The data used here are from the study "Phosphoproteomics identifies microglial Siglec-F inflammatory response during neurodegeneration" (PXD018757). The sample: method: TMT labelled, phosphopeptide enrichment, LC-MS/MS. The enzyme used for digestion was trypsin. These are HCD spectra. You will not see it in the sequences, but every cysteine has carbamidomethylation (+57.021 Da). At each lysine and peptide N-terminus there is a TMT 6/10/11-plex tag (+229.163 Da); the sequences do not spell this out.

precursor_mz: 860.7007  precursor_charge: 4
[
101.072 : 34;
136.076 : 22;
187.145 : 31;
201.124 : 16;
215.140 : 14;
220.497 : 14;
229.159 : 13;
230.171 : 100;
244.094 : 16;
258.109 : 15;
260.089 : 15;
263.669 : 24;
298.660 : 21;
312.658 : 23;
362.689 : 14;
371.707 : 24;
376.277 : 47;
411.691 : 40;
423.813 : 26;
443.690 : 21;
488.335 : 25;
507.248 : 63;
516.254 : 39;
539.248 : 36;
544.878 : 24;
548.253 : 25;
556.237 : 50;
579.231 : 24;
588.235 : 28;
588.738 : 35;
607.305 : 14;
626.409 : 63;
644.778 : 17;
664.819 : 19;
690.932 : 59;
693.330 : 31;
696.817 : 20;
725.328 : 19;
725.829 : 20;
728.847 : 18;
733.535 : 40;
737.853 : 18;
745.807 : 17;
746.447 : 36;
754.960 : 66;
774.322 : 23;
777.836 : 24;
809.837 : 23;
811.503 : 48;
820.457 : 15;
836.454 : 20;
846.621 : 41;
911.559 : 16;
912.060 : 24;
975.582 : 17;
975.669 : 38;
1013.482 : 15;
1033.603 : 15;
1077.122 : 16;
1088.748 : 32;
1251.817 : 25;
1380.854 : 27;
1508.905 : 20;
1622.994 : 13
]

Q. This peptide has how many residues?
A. Its length is 24 residues.

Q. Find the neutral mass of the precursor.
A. A neutral mass of 3438.774 Da follows from (m/z − 1.00728) × 4.

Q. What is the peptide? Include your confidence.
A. ARS(ph)M(ox)DSSDLSDGAVTLQEYLELKK [very high]

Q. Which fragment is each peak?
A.
- 376.277: y1
- 733.535: y2
- 846.621: y3
- 423.813: y3^2
- 975.669: y4
- 488.335: y4^2
- 1088.748: y5
- 544.878: y5^2
- 1251.817: y6
- 626.409: y6^2
- 1380.854: y7
- 690.932: y7^2
- 1508.905: y8
- 754.960: y8^2
- 811.503: y9^2
- 911.559: y11^2
- 975.582: y13^2
- 229.159: b2^2
- 312.658: b3^2
- 443.690: b5^2
- 588.235: b8^2
- 644.778: b9^2
- 745.807: b11^2
- 774.322: b12^2
- 809.837: b13^2
- 746.447: y8-17^2
- 263.669: b3-98^2
- 539.248: b8-98^2
- 579.231: b8-18^2
- 696.817: b11-98^2
- 725.328: b12-98^2
- 187.145: internal-TL-28
- 201.124: internal-LS
- 215.140: internal-TL
- 244.094: internal-DGA
- 258.109: internal-QE
- 260.089: internal-SDG
- 101.072: imm. Q
- 136.076: imm. Y
- 230.171: tag ion
- 588.738: b8^2+i
- 725.829: b12-98^2+i
- 912.060: y11^2+i

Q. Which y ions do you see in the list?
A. y1, y2, y3, y4, y5, y6, y7, y8, y9, y11 and y13.

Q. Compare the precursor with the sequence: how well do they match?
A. From the calculated m/z, 860.6963, an error of +5.1 ppm follows.

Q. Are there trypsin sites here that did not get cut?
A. The enzyme failed to cut after R2 and K23, giving a count of 2.

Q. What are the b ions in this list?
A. b2, b3, b5, b8, b9, b11, b12 and b13.